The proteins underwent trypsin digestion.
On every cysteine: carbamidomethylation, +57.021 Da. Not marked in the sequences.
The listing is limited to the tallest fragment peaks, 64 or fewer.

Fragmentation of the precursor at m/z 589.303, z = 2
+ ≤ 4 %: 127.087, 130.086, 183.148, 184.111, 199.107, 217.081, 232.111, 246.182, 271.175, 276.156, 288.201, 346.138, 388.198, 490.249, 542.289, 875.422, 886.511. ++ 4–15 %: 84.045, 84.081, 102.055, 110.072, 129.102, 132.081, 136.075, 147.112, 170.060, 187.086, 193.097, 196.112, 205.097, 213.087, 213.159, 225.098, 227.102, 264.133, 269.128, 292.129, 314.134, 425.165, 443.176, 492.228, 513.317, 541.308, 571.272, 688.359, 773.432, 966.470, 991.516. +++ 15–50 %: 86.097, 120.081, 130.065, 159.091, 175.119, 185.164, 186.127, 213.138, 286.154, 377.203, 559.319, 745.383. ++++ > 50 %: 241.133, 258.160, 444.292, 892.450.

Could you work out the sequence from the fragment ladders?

Converting the precursor at m/z 589.303 (2+) to neutral mass gives 1176.591 Da.

Starting from water plus a proton (19.018), the y series reads from the C-terminus:
y1 175.119: +156.101 = R
y2 288.201: +113.082 = L/I
y? 444.292: +156.091 = possibly R, or G + V
y? 559.319: +115.027 = maybe D
y? 688.359: +129.040 = E
y? 745.383: +57.024 = G
y? 892.450: +147.067 = F
y? 991.516: +99.066 = V
Step from the last y ion to MH+: 186.08 = W

b series from the N-terminal end, starting value H+ (1.007):
b2 286.154: +285.147 = possibly E + R, or V + W
b4 490.249: +204.095 = possibly F + G

What the steps support is WVFGE<gap 115.027><gap 156.091>LR; they leave the rest open. L is written for L/I.

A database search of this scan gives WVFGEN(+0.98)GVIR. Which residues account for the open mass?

115.027: N(+0.98), 115.027 by calculation
156.091: GV, 156.090 by calculation
Peptide mass: 1176.593 Da (calculated).

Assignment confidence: confident, 99%
Explained peaks: 84.045: imm(E-H2O); 86.097: imm(L/I); 102.055: imm(E); 120.081: imm(F); 159.091: imm(W); 175.119: y1; 185.164: internal-VI-CO; 205.097: internal-FG; 213.159: internal-VI; 258.160: a2; 271.175: y2-NH3; 286.154: b2; 288.201: y2; 444.292: y4; 490.249: b4; 542.289: y5-NH3; 559.319: y5; 688.359: y6; 745.383: y7; 875.422: y8-NH3; 892.450: y8; 991.516: y9